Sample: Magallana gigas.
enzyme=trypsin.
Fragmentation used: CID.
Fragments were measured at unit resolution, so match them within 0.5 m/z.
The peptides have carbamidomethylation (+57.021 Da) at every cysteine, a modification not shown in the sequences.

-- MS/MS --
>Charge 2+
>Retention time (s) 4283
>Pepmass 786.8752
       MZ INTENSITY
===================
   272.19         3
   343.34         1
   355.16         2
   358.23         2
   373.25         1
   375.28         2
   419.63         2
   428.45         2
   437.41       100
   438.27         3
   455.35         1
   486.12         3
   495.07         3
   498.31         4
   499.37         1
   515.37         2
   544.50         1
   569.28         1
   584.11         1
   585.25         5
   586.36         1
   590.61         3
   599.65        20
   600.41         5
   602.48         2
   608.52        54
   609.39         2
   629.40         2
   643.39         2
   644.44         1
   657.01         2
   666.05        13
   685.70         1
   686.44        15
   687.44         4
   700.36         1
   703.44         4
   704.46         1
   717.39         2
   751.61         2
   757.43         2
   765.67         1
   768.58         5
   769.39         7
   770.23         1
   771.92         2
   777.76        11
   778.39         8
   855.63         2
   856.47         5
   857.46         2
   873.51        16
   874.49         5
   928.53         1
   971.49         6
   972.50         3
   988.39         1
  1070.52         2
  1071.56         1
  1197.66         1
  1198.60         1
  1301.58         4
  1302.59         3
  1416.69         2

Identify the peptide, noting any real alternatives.
[Acetyl]-AEDQVDGLGMSRPR
Conf.: 0.99

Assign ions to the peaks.
mz,ion
437.41,y8++
608.52,y11++
599.65,y11-H2O++
873.51,y8
686.44,y6-NH3
666.05,y12++
777.76,precursor-H2O++
971.49,y9-NH3
585.25,b5
856.47,y8-NH3
874.49,y8 M+1
703.44,y6
687.44,y6-NH3 M+1
498.31,y4-NH3
1301.58,b12
272.19,y2
486.12,b4
972.50,y9-NH3 M+1
1302.59,b12 M+1
358.23,b3
1070.52,y10-NH3
629.40,y5-NH3
857.46,y8-NH3 M+1
704.46,y6 M+1
499.37,y4-NH3 M+1
1071.56,y10-NH3 M+1
586.36,b5 M+1

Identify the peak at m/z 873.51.
m/z 873.51: y8, the last 8 residues (GLGMSRPR), charge 1+.